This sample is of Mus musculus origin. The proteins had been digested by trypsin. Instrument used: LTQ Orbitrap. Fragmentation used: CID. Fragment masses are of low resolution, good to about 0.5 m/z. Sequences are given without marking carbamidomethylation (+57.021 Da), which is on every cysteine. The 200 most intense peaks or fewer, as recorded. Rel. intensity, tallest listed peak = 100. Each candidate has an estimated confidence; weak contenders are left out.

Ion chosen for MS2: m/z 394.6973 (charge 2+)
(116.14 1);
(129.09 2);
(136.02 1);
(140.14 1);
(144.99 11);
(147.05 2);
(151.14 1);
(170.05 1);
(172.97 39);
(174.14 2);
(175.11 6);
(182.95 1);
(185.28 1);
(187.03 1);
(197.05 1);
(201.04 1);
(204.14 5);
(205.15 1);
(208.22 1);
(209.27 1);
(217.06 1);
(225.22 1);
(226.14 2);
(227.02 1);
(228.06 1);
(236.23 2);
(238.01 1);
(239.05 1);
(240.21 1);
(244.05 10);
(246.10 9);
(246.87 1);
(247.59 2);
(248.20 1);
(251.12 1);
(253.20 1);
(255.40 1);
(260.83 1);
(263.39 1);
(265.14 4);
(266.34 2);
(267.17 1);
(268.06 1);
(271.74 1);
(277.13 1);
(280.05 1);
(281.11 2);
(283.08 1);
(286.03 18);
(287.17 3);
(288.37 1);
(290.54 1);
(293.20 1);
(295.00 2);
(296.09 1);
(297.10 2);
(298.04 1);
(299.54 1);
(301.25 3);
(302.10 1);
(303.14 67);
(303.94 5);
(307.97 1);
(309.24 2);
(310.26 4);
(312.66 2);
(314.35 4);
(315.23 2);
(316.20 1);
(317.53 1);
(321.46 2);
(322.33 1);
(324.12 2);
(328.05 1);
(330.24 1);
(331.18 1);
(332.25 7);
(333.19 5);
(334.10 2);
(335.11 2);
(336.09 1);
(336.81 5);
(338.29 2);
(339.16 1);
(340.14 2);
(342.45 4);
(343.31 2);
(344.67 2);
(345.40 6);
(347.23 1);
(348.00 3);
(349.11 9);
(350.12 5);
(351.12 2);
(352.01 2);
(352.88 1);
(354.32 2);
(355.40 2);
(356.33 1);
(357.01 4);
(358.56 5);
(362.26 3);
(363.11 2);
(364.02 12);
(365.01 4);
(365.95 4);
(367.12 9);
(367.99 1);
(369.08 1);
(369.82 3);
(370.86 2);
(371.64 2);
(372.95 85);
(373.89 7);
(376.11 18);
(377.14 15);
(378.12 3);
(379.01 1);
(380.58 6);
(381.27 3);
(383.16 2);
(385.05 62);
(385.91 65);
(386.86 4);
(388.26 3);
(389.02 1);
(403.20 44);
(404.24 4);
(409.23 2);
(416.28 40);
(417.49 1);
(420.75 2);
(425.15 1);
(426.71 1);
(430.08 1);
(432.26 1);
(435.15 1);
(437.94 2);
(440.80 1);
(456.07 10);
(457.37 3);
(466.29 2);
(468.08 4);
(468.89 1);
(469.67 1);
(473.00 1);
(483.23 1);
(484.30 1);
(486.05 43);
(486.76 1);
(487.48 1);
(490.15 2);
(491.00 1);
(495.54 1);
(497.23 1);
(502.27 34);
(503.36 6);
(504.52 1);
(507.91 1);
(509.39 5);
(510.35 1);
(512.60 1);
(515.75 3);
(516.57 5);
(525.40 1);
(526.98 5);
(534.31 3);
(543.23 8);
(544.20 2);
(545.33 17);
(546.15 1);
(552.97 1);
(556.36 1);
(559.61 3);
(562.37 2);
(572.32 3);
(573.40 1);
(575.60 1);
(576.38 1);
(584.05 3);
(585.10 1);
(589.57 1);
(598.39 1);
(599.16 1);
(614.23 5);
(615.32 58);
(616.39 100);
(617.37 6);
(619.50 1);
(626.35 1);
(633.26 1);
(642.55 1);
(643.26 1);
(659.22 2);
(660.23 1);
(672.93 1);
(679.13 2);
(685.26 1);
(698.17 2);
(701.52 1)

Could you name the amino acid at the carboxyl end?
R = arginine.

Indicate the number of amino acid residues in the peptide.
Its length is 7 residues.

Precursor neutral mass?
787.380 Da [(m/z − 1.00728) × 2].

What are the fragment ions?
175.11 y1, 246.10 y2, 303.14 y3, 416.28 y4, 545.33 y5, 616.39 y6, 172.97 b1, 244.05 b2, 372.95 b3, 486.05 b4, 543.23 b5, 614.23 b6, 286.03 y3-NH3, 144.99 a1, 385.91 precursor-H2O++, 373.89 b3 iso1, 544.20 b5 iso1, 546.15 y5 iso1, 617.37 y6 iso1

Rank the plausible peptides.
[+43.0058]-EAELGAR - 0.90

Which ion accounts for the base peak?
m/z: 616.39 | Ion: y6 | Description: the last 6 residues (AELGAR), charge 1+

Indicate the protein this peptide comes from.
Polyadenylate-binding protein 1 (Pabpc1, P29341), residues 180 to 186 (not unique: other genes encoding it, 1).

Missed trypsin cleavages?
It has none.